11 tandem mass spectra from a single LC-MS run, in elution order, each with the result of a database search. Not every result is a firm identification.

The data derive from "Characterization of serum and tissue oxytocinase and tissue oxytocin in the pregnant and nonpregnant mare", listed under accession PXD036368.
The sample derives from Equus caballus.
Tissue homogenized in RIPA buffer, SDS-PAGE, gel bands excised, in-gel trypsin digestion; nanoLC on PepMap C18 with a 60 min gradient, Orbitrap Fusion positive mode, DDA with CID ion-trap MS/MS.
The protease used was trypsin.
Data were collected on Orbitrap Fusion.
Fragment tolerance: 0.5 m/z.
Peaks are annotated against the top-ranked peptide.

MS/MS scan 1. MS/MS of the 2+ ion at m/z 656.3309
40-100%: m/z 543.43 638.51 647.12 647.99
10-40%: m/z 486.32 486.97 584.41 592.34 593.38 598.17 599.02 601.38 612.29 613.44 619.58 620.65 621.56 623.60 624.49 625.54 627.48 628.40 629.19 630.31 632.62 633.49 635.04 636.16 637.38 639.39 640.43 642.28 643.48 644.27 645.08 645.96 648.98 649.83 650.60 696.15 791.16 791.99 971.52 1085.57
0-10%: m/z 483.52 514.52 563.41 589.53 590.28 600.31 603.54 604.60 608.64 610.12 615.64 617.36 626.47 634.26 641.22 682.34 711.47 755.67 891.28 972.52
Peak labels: 601.38 -> y5; 971.52 -> y9; 1085.57 -> y11 +GG; 543.43 -> y11++; 711.47 -> b8; 647.12 -> prec-H2O++; 972.52 -> y9 isotope
Top candidate: LLGGPGSEEEAPR (confidence 90%)
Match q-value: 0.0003
Order not shown by the fragments: P5-E8, E9-R13

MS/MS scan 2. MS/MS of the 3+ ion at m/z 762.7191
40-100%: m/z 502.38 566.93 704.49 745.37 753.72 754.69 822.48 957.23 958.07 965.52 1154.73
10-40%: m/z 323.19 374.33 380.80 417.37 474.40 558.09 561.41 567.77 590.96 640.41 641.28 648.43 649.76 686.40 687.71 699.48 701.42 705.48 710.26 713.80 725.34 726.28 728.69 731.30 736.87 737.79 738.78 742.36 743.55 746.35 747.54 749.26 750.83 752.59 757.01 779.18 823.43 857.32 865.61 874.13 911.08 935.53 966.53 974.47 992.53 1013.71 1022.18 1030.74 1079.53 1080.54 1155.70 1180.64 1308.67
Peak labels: 374.33 -> y3 +QAR; 380.80 -> y6++ +DRD; 502.38 -> y9++ +GGE; 566.93 -> y10++ +E; 874.13 -> y16++; 649.76 -> y18+++ +SL; 1030.74 -> y19++ +I; 687.71 -> y19+++; 725.34 -> y20+++ +L; 1154.73 -> b11; 699.48 -> b14++ +EGG; 957.23 -> b18++; 323.19 -> y5++ or b3-NH3; 757.01 -> prec-H2O+++; 1155.70 -> b11 isotope
Top candidate: ILISLATGNRDEGGEDRDQAR (confidence 90%)
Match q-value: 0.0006
From protein: Annexin (ANXA6, F6W787)
Order not shown by the fragments: S4-L5, A6-D11, D16-D18, Q19-R21

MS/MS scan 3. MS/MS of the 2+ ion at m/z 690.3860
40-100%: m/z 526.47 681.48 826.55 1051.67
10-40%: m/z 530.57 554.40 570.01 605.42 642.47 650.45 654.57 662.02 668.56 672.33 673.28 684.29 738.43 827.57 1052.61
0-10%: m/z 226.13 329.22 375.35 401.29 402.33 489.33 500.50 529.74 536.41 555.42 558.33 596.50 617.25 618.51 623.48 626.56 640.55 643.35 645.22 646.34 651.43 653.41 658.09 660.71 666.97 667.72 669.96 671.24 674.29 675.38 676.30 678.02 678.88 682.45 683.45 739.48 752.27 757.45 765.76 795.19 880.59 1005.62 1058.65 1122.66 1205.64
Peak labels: 375.35 -> y3 +SLR; 642.47 -> y6 +PGL; 826.55 -> y8 +PS; 1051.67 -> y10 +PQ; 526.47 -> y10++; 570.01 -> y11++ +S; 605.42 -> y12++ +A; 329.22 -> b4; 554.40 -> b6 +PQ; 651.43 -> b7 +P; 738.43 -> b8 +S; 1005.62 -> b11 +PGL; 1205.64 -> b13 +SL; 536.41 -> b6-H2O; 623.48 -> a7; 681.48 -> prec-H2O++; 555.42 -> b6 isotope; 643.35 -> y6 isotope; 739.48 -> b8 isotope; 827.57 -> y8 isotope; 1052.61 -> y10 isotope
Top candidate: VAASPQPSPGLSLR (confidence 99%)
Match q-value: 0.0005
From protein: Prostaglandin F2 receptor negative regulator (PTGFRN, A0A3Q2I8G7)
Order not shown by the fragments: V1-A2, P5-Q6, P9-L11, S12-L13

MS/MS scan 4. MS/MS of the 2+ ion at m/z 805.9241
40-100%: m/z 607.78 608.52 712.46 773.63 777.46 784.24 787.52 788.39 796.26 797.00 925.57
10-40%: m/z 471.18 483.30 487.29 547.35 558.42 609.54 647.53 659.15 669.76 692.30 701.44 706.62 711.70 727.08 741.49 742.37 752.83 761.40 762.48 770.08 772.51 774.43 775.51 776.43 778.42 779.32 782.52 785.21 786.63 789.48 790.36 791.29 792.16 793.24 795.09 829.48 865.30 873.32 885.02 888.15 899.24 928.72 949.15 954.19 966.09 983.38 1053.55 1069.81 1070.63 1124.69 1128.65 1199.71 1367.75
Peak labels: 487.29 -> y5; 701.44 -> y7 +VD; 829.48 -> y8 +K; 928.72 -> y9 +V; 1128.65 -> y11 +AE; 1199.71 -> y12 +A; 483.30 -> b5; 782.52 -> b8 +AEV; 1124.69 -> b11 +KVD; 1367.75 -> b14 +GGE; 797.00 -> prec-H2O++
Top candidate: [+42.0106]-AAVQAAEVKVDGGEPK (confidence 90%)
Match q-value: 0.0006
From protein: Lysine--tRNA ligase (KARS1, F6ZYC2)
Order not shown by the fragments: A1-Q4, A6-E7, V10-D11, G12-E14, P15-K16

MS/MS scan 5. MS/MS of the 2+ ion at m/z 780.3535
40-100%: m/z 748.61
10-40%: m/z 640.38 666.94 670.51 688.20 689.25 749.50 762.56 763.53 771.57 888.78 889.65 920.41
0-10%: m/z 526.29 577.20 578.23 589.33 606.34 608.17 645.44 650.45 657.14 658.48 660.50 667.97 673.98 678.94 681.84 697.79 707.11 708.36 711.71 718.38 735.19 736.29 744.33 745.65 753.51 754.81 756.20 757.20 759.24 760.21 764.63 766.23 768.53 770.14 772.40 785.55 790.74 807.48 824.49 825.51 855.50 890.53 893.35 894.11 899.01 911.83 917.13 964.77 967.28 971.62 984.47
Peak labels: 526.29 -> y4; 640.38 -> y5 +N; 753.51 -> y6 +I; 824.49 -> y7 +A; 971.62 -> y8 +F; 589.33 -> b5; 736.29 -> b6 +F; 920.41 -> b8 +AI; 718.38 -> b6-H2O; 771.57 -> prec-H2O++; 825.51 -> y7 isotope
Top candidate: DEQDTFAINSYTR (confidence 90%)
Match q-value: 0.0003
From protein: Acetyl-CoA acetyltransferase, mitochondrial (ACAT1, F7CE45)
Order not shown by the fragments: D1-T5, S10-R13

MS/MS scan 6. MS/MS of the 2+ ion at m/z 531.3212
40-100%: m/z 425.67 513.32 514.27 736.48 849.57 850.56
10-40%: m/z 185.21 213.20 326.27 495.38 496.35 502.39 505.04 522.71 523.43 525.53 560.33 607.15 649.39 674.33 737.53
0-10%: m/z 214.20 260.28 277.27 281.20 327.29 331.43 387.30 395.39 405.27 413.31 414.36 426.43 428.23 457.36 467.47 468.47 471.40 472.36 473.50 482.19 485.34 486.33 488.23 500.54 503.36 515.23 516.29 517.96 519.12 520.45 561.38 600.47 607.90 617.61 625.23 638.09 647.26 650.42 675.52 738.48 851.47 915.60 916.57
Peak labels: 260.28 -> y2 +IK; 331.43 -> y3 +A; 502.39 -> y5 +GN; 649.39 -> y6 +F; 736.48 -> y7 +S; 849.57 -> y8 +I; 425.67 -> y8++; 213.20 -> b2 +VL; 326.27 -> b3 +I; 413.31 -> b4 +S; 560.33 -> b5 +F; 915.60 -> b9; 428.23 -> y4-NH3; 485.34 -> y5-NH3; 395.39 -> b4-H2O; 185.21 -> a2; 503.36 -> y5 isotope; 561.38 -> b5 isotope; 650.42 -> y6 isotope; 737.53 -> y7 isotope; 850.56 -> y8 isotope; 916.57 -> b9 isotope
Top candidate: VLISFGNAIK (confidence 99%)
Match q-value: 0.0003
From protein: Globin B2 (GLNB2, A0A1K0FUK6)
Order not shown by the fragments: V1-L2, G6-N7

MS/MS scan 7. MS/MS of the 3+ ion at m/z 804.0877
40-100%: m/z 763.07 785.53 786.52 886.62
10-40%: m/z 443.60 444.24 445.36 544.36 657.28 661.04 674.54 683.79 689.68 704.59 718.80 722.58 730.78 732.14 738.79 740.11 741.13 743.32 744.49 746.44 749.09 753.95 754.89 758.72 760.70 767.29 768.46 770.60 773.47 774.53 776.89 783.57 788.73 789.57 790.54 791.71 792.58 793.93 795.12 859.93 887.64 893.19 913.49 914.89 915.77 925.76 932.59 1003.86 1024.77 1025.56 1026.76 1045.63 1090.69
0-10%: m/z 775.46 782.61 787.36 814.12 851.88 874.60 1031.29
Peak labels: 886.62 -> y8; 1090.69 -> y10 +GF; 740.11 -> y13++ +LQM[+15.9949]; 932.59 -> b7; 1045.63 -> b8 +L; 661.04 -> b10++ +QM[+15.9949]; 689.68 -> b11++ +G; 763.07 -> b12++ +F; 1024.77 -> b17++; 887.64 -> y8 isotope
Top candidate: TIM[+15.9949]DRWILQM[+15.9949]GFPLITVDTK (confidence 90%)
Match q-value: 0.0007
Order not shown by the fragments: T1-I7, Q9-M10, P13-V17, D18-K20

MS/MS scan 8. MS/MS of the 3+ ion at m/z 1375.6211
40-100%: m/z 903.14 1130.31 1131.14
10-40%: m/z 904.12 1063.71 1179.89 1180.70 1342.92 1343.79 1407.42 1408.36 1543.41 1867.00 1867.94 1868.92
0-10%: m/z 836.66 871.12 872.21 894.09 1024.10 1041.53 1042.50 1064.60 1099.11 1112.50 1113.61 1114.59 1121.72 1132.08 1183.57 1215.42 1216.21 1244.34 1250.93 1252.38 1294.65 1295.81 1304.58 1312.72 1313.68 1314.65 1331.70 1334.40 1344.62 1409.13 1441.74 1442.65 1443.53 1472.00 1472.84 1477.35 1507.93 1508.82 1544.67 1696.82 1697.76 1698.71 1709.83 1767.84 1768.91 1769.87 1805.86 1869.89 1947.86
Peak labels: 903.14 -> y16++; 1024.10 -> y18++ +EI; 1130.31 -> y20++ +PD; 1179.89 -> y21++ +V; 1215.42 -> y22++ +A; 1250.93 -> y23++ +A; 1342.92 -> y25++ +PS; 1407.42 -> y26++ +E; 1472.00 -> y27++ +E; 1112.50 -> b11; 1183.57 -> b12 +A; 1312.72 -> b13 +E; 1441.74 -> b14 +E; 1696.82 -> b17 +PSA; 1767.84 -> b18 +A; 1867.00 -> b19 +V; 1313.68 -> b13 isotope; 1442.65 -> b14 isotope; 1867.94 -> b19 isotope
Top candidate: LGLGIDEDEVAAEEPSAAVPDEIPPLEGDEDASRM[+15.9949]EEVD (confidence 90%)
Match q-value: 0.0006
Order not shown by the fragments: L1-A11, P15-S16, P20-D21, E22-I23, P24-D39

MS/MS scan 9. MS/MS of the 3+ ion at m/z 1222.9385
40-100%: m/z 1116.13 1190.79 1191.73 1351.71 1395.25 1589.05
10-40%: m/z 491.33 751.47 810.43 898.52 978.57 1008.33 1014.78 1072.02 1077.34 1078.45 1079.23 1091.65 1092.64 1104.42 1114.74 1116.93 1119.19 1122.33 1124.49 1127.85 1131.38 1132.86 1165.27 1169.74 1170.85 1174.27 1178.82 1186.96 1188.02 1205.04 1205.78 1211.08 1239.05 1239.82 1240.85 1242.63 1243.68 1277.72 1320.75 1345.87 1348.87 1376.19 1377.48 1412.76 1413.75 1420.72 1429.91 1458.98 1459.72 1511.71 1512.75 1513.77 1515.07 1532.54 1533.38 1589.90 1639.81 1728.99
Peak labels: 491.33 -> y4; 751.47 -> y6 +FI; 898.52 -> y7 +F; 1114.74 -> y9 +SE; 1242.63 -> y10 +Q; 1412.76 -> y12 +GI; 1513.77 -> y13 +T; 1728.99 -> y16 +GGT; 1014.78 -> y19++ +GLE; 1078.45 -> y21++ +GA; 1239.05 -> y24++ +SAY; 1515.07 -> y30++; 810.43 -> b9; 978.57 -> b11 +PA; 1091.65 -> b12 +L; 1190.79 -> b13 +V; 1277.72 -> b14 +S; 1348.87 -> b15 +A; 1511.71 -> b16 +Y; 1639.81 -> b18 +GA; 1458.98 -> b31++; 1532.54 -> b32++ +F; 1589.05 -> b33++ +I; 1119.19 -> b25-H2O++; 1376.19 -> b30-H2O++; 1320.75 -> b29++ or a15; 1092.64 -> b12 isotope; 1191.73 -> b13 isotope; 1243.68 -> y10 isotope; 1413.75 -> y12 isotope; 1512.75 -> b16 isotope
Top candidate: VGEPGQAGNPALVSAYGAGLEGGTTGIQSEFFINTTR (confidence 90%)
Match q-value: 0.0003
From protein: Filamin B (FLNB, A0A5F5PVA4)
Order not shown by the fragments: V1-A7, G8-N9, P10-A11, G17-A18, G19-E21, G22-T24, G26-I27, S29-E30, N34-R37

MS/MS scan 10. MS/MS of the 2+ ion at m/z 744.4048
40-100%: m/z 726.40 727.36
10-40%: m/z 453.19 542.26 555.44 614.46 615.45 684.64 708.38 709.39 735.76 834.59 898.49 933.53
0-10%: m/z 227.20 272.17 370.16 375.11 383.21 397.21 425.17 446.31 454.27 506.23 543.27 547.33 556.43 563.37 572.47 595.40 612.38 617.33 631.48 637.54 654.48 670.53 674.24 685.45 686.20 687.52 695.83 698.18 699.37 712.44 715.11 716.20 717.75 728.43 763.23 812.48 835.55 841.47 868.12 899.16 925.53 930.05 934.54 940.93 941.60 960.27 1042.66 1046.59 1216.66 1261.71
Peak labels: 506.23 -> y4; 563.37 -> y5 +G; 612.38 -> b6; 812.48 -> b8 +EA; 925.53 -> b9 +L; 1042.66 -> y10-H2O
Top candidate: AWIGLAEALGALM[+15.9949]R (confidence 70%); alternatively another sequence or form (confidence 30%)

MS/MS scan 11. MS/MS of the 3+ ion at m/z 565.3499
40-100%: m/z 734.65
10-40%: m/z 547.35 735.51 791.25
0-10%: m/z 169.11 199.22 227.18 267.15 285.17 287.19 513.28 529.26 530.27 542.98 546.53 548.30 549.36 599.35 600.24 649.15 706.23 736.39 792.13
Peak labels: 599.35 -> y11++; 734.65 -> y14++ +GNV; 791.25 -> y15++ +L; 227.18 -> b2 +LL; 267.15 -> b3-NH3; 199.22 -> a2
Top candidate: LLGNVLVIILASHFGK (confidence 90%)
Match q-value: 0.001
From protein: Globin B1 (LOC100068926, F6RF57)
Order not shown by the fragments: G3-V5, L6-K16